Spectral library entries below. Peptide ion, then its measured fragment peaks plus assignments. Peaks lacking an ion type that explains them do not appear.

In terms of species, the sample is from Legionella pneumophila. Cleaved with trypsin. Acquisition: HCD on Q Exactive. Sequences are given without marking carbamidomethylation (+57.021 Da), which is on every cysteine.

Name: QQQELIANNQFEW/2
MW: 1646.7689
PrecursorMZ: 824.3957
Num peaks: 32
101.072 24 a1+
102.056 11 Imm-E
120.081 100 Imm-F
159.092 43 Imm-W
205.098 58 y1+
239.114 10 b2-H2O+
240.098 25 b2-NH3+
257.125 21 b2+
299.172 9 IAN internal
300.131 10 ANN internal
316.130 79 y2-H2O+
334.140 14 y2+
357.152 16 NNQ internal
368.157 31 b3-NH3+
371.193 21 QEL internal
385.184 11 b3+
390.177 9 NQF internal
405.177 8 QFE internal
428.190 21 ANNQ internal
481.208 8 y3+
496.216 14 b4-H2O+
497.200 55 b4-NH3+
504.221 11 NNQF internal
514.227 15 b4+
519.221 7 NQFE internal
609.301 26 b5-H2O+
610.283 31 b5-NH3+
627.311 32 b5+
722.385 21 b6-H2O+
723.365 12 b6-NH3+
740.396 40 b6+
811.433 10 b7+
Confidence: 99%

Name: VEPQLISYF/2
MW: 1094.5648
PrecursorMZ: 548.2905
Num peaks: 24
101.072 5 Imm-Q
102.056 4 Imm-E
120.081 79 Imm-F
136.076 100 Imm-Y
166.087 86 y1+
201.124 24 a2+
229.119 18 b2+
329.150 24 y2+
337.151 14 EPQ-H2O internal
339.203 81 PQL internal
355.162 3 EPQ internal
416.182 3 y3+
426.235 4 a4+
452.288 25 PQLI internal
454.231 6 b4+
468.245 6 EPQL internal
539.320 10 a5+
550.289 2 b5-NH3+
567.315 25 b5+
652.404 3 a6+
680.399 10 b6+
749.420 3 b7-H2O+
767.433 3 b7+
867.463 3 y7+
Confidence: 99%

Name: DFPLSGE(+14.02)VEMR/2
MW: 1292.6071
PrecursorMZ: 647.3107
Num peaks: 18
102.055 7 Imm-E
120.081 30 Imm-F
175.119 10 y1+
235.108 46 a2+
263.102 10 b2+
280.165 4 PLS-H2O internal
298.176 19 PLS internal
306.159 13 y2+
360.155 8 b3+
435.202 4 y3+
507.258 12 y9-H2O++
516.263 32 y9++
534.271 6 y4+
677.328 5 y5+
734.350 25 y6+
821.382 100 y7+
934.466 29 y8+
1031.518 33 y9+
Confidence: 90%

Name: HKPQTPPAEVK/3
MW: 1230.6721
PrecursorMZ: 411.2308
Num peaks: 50
101.071 5 Imm-Q
102.055 6 Imm-E
110.072 51 Imm-H
129.102 60 y1-H2O+
130.086 34 y1-NH3+
147.113 50 y1+
169.097 8 PA internal
171.113 2 TP-CO internal
199.108 4 TP internal
226.119 16 PQ internal
228.171 5 y2-H2O+
229.118 2 EV internal
229.155 2 y2-NH3+
246.181 58 y2+
248.151 6 b2-H2O+
266.161 24 b2+
272.161 4 y5++
287.658 19 b5-H2O++
288.150 2 b5-NH3++
296.663 8 b5++
298.139 20 PAE internal
300.155 2 AEV internal
309.155 9 PQT-H2O internal
320.687 39 y6++
327.166 12 PQT internal
336.184 12 b6-H2O++
336.676 2 b6-NH3++
345.190 11 b6++
357.213 7 y3-H2O+
363.213 4 b3+
375.224 2 y3+
384.711 2 b7-H2O++
395.192 25 PPAE internal
397.208 18 PAEV internal
405.227 9 precursor-H2O+++
420.228 2 b8-H2O++
429.235 4 b8++
446.261 5 y4+
484.752 12 b9-H2O++
491.272 6 b4+
493.756 15 b9++
494.259 18 PPAEV internal
543.295 2 b10++
543.314 83 y5+
574.309 8 b5-H2O+
592.320 9 b5+
622.355 8 y6-H2O+
640.366 100 y6+
741.413 9 y7+
986.505 9 b9+
Confidence: 99%

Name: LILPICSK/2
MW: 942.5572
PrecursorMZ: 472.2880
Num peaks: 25
129.102 9 y1-H2O+
130.086 3 y1-NH3+
133.043 1 Imm-C(cam)
147.113 6 y1+
183.149 9 LP-CO internal
199.180 100 a2+
211.144 10 LP internal
227.175 65 b2+
234.145 2 y2+
302.659 16 y5++
324.228 2 ILP internal
340.259 3 b3+
359.202 5 y6++
371.174 11 PIC internal
376.164 3 y3-H2O+
377.148 2 y3-NH3+
394.175 30 y3+
458.206 3 PICS internal
484.259 3 LPIC internal
507.259 11 y4+
586.302 3 y5-H2O+
604.312 79 y5+
699.386 6 y6-H2O+
717.396 60 y6+
830.481 3 y7+
Confidence: 99%

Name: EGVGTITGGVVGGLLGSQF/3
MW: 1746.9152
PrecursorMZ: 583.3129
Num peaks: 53
101.071 45 Imm-Q
117.066 7 GS-CO internal
120.081 85 Imm-F
127.050 6 GS-H2O internal
129.102 8 GV-CO internal
143.118 7 GL-CO internal
145.061 14 GS internal
157.097 7 GV internal
166.086 100 y1+
169.061 6 b2-H2O+
171.113 14 GL internal
187.071 10 b2+
198.087 7 SQ-H2O internal
214.118 13 GVG internal
216.098 34 SQ internal
228.134 27 GGL internal
255.109 12 GSQ-H2O internal
258.145 8 a3+
268.129 10 b3-H2O+
273.119 19 GSQ internal
276.134 36 y2-H2O+
277.118 44 y2-NH3+
284.197 5 GLL internal
294.145 26 y2+
315.166 9 GVGT internal
325.150 7 b4-H2O+
327.202 10 VGGL internal
341.218 22 GGLL internal
364.150 10 y3-NH3+
381.176 9 y3+
386.203 11 LGSQ internal
420.187 19 y4-H2O+
421.171 6 y4-NH3+
426.198 21 b5-H2O+
438.198 10 y4+
529.298 6 a6+
533.271 6 y5-H2O+
539.282 21 b6-H2O+
551.282 19 y5+
557.292 8 b6+
640.330 19 b7-H2O+
658.341 6 b7+
697.351 6 b8-H2O+
754.373 55 b9-H2O+
772.384 28 b9+
778.410 7 y8+
843.456 9 a10+
853.441 36 b10-H2O+
871.452 32 b10+
1066.552 13 b13-H2O+
1084.562 17 b13+
1179.638 5 b14-H2O+
1197.646 7 b14+
Confidence: 99%